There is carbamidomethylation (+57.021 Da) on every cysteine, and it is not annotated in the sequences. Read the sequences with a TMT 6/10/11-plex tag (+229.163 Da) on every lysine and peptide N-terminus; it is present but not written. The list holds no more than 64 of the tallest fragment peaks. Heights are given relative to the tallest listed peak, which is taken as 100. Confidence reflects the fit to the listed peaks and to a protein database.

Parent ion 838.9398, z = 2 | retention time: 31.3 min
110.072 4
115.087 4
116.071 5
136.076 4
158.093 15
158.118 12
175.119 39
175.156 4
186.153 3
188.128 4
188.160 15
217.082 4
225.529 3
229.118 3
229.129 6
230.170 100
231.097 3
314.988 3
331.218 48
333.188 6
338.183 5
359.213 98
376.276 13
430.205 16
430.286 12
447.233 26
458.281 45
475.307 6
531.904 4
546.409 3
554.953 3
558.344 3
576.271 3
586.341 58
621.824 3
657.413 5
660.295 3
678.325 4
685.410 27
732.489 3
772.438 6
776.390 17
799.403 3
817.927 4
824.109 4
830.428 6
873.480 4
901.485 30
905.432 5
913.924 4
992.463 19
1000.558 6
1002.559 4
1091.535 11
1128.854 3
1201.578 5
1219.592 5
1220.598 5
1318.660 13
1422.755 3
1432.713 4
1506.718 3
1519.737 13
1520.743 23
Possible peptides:
#1 EVQVSEVTENSAR (99%)
PTMs: only the fixed ones | Elemental formula: C66[13C]4H118N19[15N]O27 | Calculated monoisotopic mass: 1675.8580 Da | Precursor mass error: +4.2 ppm | Share of listed intensity explained: 78% | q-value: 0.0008 | Protein match: Collagen alpha-3(VI) chain (Col6a3, E9PWQ3) | Species: Mus musculus | Order taken from the database: S11-A12
Assignments: 175.119 y(1), 333.188 y(3), 447.233 y(4), 576.271 y(5), 776.390 y(7), 905.432 y(8), 992.463 y(9), 1091.535 y(10), 1219.592 y(11), 1318.660 y(12), 359.213 b(1), 458.281 b(2), 586.341 b(3), 685.410 b(4), 772.438 b(5), 901.485 b(6), 1000.558 b(7), 158.093 y(1)-NH3, 229.129 y(2)-NH3, 430.205 y(4)-NH3, 660.295 y(6)-NH3, 1201.578 y(11)-H2O, 331.218 a(1), 430.286 a(2), 558.344 a(3), 657.413 a(4), 830.428 prec-NH3(2+), 217.082 internal-SE, 229.118 internal-EV, 231.097 internal-TE, 230.170 tag ion, 1220.598 y(11) iso1

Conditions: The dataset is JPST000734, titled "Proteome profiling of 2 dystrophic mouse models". Derived from Mus musculus. Experimental condition: strain: C57BL/6 background; material: tibialis anterior muscle; health: mixed: healthy and Duchenne muscular dystrophy models; multiplexed genotypes: wild type, mdx, mdx52 (3 mice each); fraction: IEF fraction 28. Digestion of the proteins employed trypsin. Instrument: Q Exactive (fragmentation by HCD).